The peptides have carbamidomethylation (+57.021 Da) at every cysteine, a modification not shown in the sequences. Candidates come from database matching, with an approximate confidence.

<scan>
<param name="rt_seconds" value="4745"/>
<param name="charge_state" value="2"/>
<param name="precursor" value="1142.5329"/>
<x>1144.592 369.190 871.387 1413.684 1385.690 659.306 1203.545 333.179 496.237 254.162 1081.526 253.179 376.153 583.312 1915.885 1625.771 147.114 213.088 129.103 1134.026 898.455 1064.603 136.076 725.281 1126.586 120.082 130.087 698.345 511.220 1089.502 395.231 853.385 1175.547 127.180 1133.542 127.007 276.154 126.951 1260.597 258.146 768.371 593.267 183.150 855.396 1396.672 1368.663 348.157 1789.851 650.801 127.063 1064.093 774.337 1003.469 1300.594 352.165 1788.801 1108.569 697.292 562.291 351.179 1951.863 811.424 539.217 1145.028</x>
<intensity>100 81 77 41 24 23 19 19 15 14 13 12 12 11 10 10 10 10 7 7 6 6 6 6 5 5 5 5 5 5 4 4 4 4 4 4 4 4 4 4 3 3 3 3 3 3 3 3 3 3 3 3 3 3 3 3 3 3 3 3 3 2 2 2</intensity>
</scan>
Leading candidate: RPDPSSQSFSNPIPDYYGEK (confident, 99%)
Modifications: none
Molecular formula: C101H146N26O35
Monoisotopic mass: 2283.0444 Da
Explained intensity: 70%
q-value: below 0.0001
Source protein: Presequence translocated-associated motor subunit PAM17, mitochondrial (PAM17, Q5AEM8)
Position in protein: 141-160
Residues whose order the peaks leave open: R1-P2, P4-Q7, F9-S10
Fragment matches:
ion	m/z
immonium F	120.082
y1-H2O	129.103
y1-NH3	130.087
immonium Y	136.076
y1	147.114
int(PD)	213.088
b2	254.162
y2-H2O	258.146
y2	276.154
y3	333.179
b3-H2O	351.179
b3-NH3	352.165
b3	369.190
int(PDY)	376.153
y4	496.237
int(PDYY)	539.217
b11-H2O++	593.267
b12++	650.801
y5	659.306
b13-H2O++	698.345
int(PDYYGE)	725.281
b7	768.371
y6	774.337
y7-H2O	853.385
b8	855.396
y7	871.387
y9	1081.526
b10	1089.502
prec-H2O++	1133.542
prec-NH3++	1134.026
a11	1175.547
b11	1203.545
b12	1300.594
a13	1385.690
b13-NH3	1396.672
b13	1413.684
b15	1625.771
y17	1915.885

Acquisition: The sample was obtained from Candida albicans. Experimental condition: material: isolated mitochondria; extract: FASP trypsin digest. The proteins were cleaved with trypsin. For these measurements the instrument was LTQ Orbitrap Elite and fragmentation was done by HCD.